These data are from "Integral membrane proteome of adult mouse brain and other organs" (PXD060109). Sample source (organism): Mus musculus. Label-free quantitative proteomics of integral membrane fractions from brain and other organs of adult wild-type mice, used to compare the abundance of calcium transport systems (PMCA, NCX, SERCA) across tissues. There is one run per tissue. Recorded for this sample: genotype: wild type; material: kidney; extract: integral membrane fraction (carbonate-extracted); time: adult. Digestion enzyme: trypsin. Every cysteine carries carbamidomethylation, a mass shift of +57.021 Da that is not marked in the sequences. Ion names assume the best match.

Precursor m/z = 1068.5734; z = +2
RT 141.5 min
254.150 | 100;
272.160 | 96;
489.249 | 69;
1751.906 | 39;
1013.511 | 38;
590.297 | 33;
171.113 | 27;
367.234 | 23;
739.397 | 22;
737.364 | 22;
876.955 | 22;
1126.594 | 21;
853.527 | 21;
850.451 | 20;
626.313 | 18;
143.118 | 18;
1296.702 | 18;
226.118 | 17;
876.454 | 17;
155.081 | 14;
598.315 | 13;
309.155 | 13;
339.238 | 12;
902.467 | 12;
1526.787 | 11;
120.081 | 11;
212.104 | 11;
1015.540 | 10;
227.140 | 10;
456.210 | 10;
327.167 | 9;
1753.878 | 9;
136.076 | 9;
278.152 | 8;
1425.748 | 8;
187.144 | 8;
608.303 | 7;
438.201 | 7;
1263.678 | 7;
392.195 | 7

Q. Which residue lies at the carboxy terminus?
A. Lysine (K)

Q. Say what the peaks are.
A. 278.152 y(2), 392.195 y(3), 489.249 y(4), 590.297 y(5), 737.364 y(6), 850.451 y(7), 1013.511 y(8), 1126.594 y(9), 1296.702 y(11), 1425.748 y(12), 1526.787 y(13), 1751.906 y(16), 876.454 y(16)^2, 171.113 b(2), 272.160 b(3), 254.150 b(3)-H2O, 367.234 b(4)-H2O, 143.118 a(2), 155.081 internal-PG, 212.104 internal-PN, 226.118 internal-PGA, 327.167 internal-PGAT, 456.210 internal-PGATE, 120.081 imm. F, 136.076 imm. Y, 876.955 y(16)^2+i

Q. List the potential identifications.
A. GLTLPGATEGLIYLFTPNMK
Estimated probability: 99%

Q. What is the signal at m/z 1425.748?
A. m/z 1425.748 is labelled y(12), which refers to the last 12 residues (EGLIYLFTPNMK), charge 1+.

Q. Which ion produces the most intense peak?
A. m/z 254.150 is due to b(3)-H2O, that is, the first 3 residues (GLT), charge 1+ after loss of water.